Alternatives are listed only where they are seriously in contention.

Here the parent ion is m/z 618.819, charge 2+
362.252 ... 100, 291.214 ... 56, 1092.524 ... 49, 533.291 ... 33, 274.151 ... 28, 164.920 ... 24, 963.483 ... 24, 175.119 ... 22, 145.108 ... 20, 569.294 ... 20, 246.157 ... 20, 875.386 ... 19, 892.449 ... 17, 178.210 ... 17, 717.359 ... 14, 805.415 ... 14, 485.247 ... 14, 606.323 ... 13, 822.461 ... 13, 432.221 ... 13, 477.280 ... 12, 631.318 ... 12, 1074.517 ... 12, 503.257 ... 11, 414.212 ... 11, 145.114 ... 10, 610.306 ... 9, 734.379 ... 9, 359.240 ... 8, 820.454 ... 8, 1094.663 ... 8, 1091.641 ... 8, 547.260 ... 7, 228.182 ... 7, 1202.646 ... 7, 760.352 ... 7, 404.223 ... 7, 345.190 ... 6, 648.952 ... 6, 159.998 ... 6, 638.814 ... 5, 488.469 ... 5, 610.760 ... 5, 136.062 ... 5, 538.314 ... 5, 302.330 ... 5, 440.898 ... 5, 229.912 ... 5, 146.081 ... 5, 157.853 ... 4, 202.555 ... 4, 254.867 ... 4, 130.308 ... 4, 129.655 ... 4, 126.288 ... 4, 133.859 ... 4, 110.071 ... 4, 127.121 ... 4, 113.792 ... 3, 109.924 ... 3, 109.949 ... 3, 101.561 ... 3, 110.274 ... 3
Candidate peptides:
  [+144.1021]-EASAQEDAK[+144.1021] [confident]
Modified residues: an iTRAQ 4-plex tag on the N-terminus and an iTRAQ 4-plex tag on K9 | Formula: C45[13C]6H85N13[15N]2O20 | Monoisotopic mass: 1235.6237 Da | Matched intensity: 55% | Order not fixed by the main ion series: none
What each peak is: intact tag (145.108) | a1 (246.157) | b1 (274.151) | y1 (291.214) | b2 (345.190) | y2 (362.252) | a3 (404.223) | b3-H2O (414.212) | b3 (432.221) | y3 (477.280) | b4-H2O (485.247) | b4 (503.257) | y4 (606.323) | parent-NH3^2 (610.306) | b5 (631.318) | y5-NH3 (717.359) | y5 (734.379) | b6 (760.352) | y6 (805.415) | b7 (875.386) | y7 (892.449) | y8 (963.483)

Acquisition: Sample: Mus musculus. Recorded for this sample: material: sperm; itraq mix: Cmtm4 knockout and wild type. Digested with trypsin. The mass spectrometer used for acquisition was Q Exactive.